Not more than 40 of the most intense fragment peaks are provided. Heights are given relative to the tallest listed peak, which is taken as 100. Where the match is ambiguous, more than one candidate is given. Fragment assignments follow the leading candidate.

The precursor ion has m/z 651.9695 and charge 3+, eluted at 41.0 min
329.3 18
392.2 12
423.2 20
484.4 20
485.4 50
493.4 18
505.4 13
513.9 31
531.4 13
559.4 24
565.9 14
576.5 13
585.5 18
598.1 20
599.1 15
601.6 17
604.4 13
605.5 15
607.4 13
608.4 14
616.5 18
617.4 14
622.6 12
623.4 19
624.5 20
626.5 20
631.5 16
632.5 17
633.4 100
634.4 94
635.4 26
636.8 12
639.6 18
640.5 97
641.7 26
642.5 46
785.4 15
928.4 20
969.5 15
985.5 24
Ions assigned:
y3 392.2
y5 640.5
y8 969.5
b6 576.5
b10 928.4
b11 985.5
b11++ 493.4
b13++ 608.4
b11-H2O++ 484.4
y5 iso1 641.7
Best candidate: YRAGAGPSPAGDDVTFPEF (0.70)
Precursor neutral mass: 1952.887 Da

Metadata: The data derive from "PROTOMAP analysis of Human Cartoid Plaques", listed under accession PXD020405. The sample under study is from Homo sapiens. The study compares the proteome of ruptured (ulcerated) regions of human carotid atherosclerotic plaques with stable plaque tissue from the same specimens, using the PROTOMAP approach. The sample: material: carotid atherosclerotic plaque tissue; clinical group: carotid atherosclerosis; method: SDS-PAGE in-gel tryptic digest, label-free LC-MS/MS; fraction: gel band 1. Digest: trypsin. Acquired with CID fragmentation. Fragments were measured at unit resolution, so match them within 0.5 m/z.